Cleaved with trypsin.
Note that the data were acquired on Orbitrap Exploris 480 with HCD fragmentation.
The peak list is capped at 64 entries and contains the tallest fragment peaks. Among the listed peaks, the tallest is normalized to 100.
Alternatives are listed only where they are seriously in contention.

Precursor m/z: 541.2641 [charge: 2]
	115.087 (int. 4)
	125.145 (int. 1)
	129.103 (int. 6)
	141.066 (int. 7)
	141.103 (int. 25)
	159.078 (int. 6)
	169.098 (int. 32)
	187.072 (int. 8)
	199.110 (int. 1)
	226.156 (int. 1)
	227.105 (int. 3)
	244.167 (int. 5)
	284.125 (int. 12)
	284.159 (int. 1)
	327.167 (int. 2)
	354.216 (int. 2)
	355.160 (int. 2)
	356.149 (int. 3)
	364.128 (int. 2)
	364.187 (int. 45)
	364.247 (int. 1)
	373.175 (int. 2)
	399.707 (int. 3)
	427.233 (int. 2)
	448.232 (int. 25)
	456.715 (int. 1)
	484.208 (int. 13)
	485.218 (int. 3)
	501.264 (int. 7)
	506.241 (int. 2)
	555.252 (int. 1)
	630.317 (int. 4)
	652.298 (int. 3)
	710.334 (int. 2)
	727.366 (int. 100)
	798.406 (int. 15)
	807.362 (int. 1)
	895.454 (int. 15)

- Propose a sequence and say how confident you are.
  #1 ADPAPEEQPK - secure, 99%

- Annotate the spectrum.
  244.17 y2 +PK, 501.26 y4 +EQ, 630.32 y5 +E, 727.37 y6 +P, 364.19 y6^2, 798.41 y7 +A, 399.71 y7^2, 895.45 y8 +P, 448.23 y8^2, 187.07 b2 +AD, 284.13 b3 +P, 355.16 b4 +A, 129.10 y1-H2O, 226.16 y2-H2O, 354.22 y3-H2O, 710.33 y6-NH3, 159.08 a2, 327.17 a4, 141.10 int. PA-CO, 169.10 int. PA, 199.11 int. PE-CO, 227.11 int. PE, 356.15 int. PEE, 484.21 int. PEEQ, 652.30 int. PAPEEQ

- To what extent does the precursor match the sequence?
  The deviation from the calculated m/z of 541.2617 is +4.5 ppm.